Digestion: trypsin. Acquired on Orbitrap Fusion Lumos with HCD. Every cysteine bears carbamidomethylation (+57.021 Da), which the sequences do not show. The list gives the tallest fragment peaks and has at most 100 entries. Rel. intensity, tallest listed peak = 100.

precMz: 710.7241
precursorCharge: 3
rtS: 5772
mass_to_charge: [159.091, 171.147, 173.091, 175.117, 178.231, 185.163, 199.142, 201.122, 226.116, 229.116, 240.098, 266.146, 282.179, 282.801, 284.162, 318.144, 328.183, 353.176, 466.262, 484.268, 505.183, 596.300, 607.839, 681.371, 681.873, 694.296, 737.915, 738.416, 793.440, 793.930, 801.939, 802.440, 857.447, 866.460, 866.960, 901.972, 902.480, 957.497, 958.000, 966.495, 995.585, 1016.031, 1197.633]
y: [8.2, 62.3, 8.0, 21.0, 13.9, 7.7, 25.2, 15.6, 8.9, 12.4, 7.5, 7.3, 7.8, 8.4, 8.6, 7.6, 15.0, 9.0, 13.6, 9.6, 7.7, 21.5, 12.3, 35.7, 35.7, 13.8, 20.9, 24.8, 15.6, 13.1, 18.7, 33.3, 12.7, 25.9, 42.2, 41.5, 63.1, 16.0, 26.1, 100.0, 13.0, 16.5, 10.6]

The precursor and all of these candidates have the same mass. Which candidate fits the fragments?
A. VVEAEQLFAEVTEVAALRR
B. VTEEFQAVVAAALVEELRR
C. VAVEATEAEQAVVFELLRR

VVEAEQLFAEVTEVAALRR, candidate A. The matched b and y ions number 10 for A, 3 for B and 3 for C.

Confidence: very strong
Peaks accounted for:
175.117,y1+
607.839,y11++
681.371,y12++
737.915,y13++
801.939,y14++
866.460,y15++
901.972,y16++
966.495,y17++
1016.031,y18++
199.142,b2+
328.183,b3+
1197.633,y11-NH3+
793.440,y14-NH3++
857.447,y15-H2O++
957.497,y17-H2O++
958.000,y17-NH3++
171.147,a2+
201.122,internal VT
229.116,internal VE
681.873,y12++ isotope
738.416,y13++ isotope
802.440,y14++ isotope
866.960,y15++ isotope
902.480,y16++ isotope